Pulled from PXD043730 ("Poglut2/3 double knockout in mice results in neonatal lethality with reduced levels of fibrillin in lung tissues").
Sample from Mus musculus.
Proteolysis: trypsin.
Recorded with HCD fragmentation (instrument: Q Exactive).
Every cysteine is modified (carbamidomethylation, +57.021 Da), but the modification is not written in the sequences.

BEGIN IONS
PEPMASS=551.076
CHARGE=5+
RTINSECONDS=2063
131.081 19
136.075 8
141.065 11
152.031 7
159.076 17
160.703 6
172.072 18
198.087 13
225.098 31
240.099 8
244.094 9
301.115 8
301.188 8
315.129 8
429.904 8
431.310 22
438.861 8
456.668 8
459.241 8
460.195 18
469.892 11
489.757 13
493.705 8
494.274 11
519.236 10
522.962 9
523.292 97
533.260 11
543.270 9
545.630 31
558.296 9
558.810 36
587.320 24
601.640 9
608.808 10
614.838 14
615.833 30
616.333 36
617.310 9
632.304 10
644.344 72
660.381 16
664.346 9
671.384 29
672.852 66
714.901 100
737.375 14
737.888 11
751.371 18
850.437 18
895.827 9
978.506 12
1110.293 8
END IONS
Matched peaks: 431.310 -> y3 +KRK, 660.381 -> y6 +GGD, 523.292 -> y11++, 558.810 -> y12++ +A, 587.320 -> y13++ +G, 615.833 -> y14++ +G, 644.344 -> y15++ +G, 429.904 -> y15+++, 672.852 -> y16++ +G, 737.375 -> y17++ +E, 159.076 -> b2 +AS, 751.371 -> b8, 850.437 -> b9 +V, 978.506 -> b10 +Q, 489.757 -> b10++, 664.346 -> y16-NH3++, 141.065 -> b2-H2O, 198.087 -> b3-H2O, 131.081 -> a2, 172.072 -> int GN, 244.094 -> int NE, 301.115 -> int EGN, 315.129 -> int QEG, 616.333 -> y14++ 13C
Sequence: ASGIEGHVVQEGNEGGGGAGGTGLGGDKRK (0.90)
Monoisotopic mass: 2750.3332 Da
Protein: Coiled-coil domain-containing protein 80 (Ccdc80, Q8R2G6)
Neutral mass: 2750.344 Da
Residues the ladder does not order: A1-S2, G3-V8, E11-N13, G20-L24, G25-D27, K28-K30